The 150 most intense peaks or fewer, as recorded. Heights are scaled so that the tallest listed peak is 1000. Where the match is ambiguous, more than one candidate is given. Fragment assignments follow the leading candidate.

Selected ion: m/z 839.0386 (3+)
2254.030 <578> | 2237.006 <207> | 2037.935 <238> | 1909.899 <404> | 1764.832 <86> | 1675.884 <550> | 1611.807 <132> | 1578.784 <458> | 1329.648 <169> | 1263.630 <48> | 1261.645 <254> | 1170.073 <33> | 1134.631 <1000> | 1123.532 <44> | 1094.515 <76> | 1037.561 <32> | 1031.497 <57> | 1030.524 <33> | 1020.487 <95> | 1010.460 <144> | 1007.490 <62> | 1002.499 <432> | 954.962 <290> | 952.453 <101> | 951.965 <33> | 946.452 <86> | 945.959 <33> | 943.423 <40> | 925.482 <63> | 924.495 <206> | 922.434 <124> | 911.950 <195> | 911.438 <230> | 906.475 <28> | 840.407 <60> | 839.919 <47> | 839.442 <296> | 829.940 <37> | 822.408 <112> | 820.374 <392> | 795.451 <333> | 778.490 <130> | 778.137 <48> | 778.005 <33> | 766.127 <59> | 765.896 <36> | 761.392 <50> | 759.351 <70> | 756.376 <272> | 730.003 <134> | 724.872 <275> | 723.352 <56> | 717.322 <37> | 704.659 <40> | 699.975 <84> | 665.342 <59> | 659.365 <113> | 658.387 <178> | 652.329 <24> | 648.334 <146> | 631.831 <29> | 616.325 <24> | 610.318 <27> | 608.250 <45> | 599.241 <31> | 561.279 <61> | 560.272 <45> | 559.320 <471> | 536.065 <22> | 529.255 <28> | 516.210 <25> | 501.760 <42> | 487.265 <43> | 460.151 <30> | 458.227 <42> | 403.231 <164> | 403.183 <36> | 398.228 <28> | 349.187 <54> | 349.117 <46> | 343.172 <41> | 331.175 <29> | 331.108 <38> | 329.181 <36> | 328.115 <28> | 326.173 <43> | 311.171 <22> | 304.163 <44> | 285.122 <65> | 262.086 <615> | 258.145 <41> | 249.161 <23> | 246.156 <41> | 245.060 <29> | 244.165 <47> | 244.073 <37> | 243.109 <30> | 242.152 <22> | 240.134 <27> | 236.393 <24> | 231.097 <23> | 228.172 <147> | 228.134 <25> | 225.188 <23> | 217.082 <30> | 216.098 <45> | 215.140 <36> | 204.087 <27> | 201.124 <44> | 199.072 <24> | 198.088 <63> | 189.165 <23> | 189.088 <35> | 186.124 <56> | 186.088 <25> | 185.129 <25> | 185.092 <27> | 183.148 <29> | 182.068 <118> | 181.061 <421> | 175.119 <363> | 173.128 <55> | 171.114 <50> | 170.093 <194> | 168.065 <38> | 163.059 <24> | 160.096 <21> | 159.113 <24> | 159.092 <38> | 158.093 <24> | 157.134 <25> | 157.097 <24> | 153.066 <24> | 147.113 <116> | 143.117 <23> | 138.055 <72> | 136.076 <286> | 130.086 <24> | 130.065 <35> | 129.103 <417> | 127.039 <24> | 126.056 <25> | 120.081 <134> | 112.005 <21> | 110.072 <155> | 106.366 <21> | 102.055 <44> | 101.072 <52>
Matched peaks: 102.055 (immonium E), 110.072 (immonium H), 129.103 (internal VG-CO), 157.097 (internal VG), 158.093 (y1-NH3+), 175.119 (y1+), 189.088 (internal SE-CO), 198.088 (b2-CH4SO+), 199.072 (internal SE-H2O), 216.098 (internal TN), 217.082 (internal SE), 244.073 (b2-H2O+), 245.060 (b2-NH3+), 262.086 (b2+), 285.122 (b3-CH4SO+), 304.163 (y2+), 331.108 (b3-H2O+), 349.117 (b3+), 398.228 (y7++), 403.231 (y3+), 460.151 (b4-H2O+), 559.320 (y5+), 616.325 (y11-NH3++), 658.387 (y6+), 761.392 (y14++), 795.451 (y7+), 906.475 (y8-H2O+), 911.438 (y18++), 924.495 (y8+), 945.959 (y19-H2O++), 946.452 (y19-NH3++), 954.962 (y19++), 1010.460 (y20-H2O++), 1037.561 (y9+), 1134.631 (y10+), 1578.784 (y15+), 1764.832 (y17+), 2037.935 (y20+), 2237.006 (y22-NH3+), 2254.030 (y22+)
Peptide: NM(ox)SEESGGEGGDTNPLEHVGVVER
ID confidence: confident, 99%
Modifications: oxidation on M2 | Calculated monoisotopic mass: 2514.0929 Da | Matched intensity: 44% | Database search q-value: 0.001 | From protein: Sodium stibogluconate resistance protein (Tb07.27E10.660, Q57ZF5) | Observed mass: 2514.094 Da | Residues the ladder does not order: N1-M2, G8-E9, G11-N14, G20-V21

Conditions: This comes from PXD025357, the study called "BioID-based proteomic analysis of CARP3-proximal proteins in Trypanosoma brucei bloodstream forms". Material from Trypanosoma brucei was analysed. The sample was digested using trypsin. Data were collected on Q Exactive. Multiply charged fragments may be listed at their singly charged m/z, since the data were charge-deconvoluted.